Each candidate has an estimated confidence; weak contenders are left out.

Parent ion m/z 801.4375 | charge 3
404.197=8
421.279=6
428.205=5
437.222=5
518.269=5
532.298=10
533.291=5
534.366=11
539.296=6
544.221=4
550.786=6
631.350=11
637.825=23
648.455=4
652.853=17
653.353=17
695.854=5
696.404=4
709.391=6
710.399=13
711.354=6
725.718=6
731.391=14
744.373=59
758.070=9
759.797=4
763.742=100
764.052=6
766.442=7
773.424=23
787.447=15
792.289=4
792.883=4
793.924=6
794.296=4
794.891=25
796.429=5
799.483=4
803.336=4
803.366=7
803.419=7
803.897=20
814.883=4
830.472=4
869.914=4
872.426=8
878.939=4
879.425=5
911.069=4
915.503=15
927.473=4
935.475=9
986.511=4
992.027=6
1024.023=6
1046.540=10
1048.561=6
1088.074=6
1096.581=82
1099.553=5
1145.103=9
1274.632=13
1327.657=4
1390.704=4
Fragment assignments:
y3: 404.197
y4: 532.298
y6: 744.373
y7: 872.426
y9: 1099.553
y11: 1327.657
y18(2+): 1096.581
y18(3+): 731.391
y19(2+): 1145.103
y19(3+): 763.742
b4: 421.279
b5: 534.366
b12(2+): 709.391
y7-17(2+): 428.205
y14-17(2+): 869.914
y18-17(2+): 1088.074
Possible identities:
1. IPPILIQHYDLNIQPDKC[+57.0215]PK (0.99)
Modified residues: carbamidomethylation on C18 | Molecular formula: C110H176N28O30S | Monoisotopic mass: 2401.2828 Da | Cleavages seen: 11 of 19 | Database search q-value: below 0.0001 | Measured neutral mass: 2401.291 Da | Order not shown by the fragments: P3-I4, I6-Y9, D10-L11, P15-D16, C18-K20

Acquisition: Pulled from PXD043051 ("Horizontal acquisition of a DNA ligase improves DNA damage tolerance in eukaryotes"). Taxon: Adineta vaga. Proteolysis: trypsin. Data acquired on timsTOF Pro.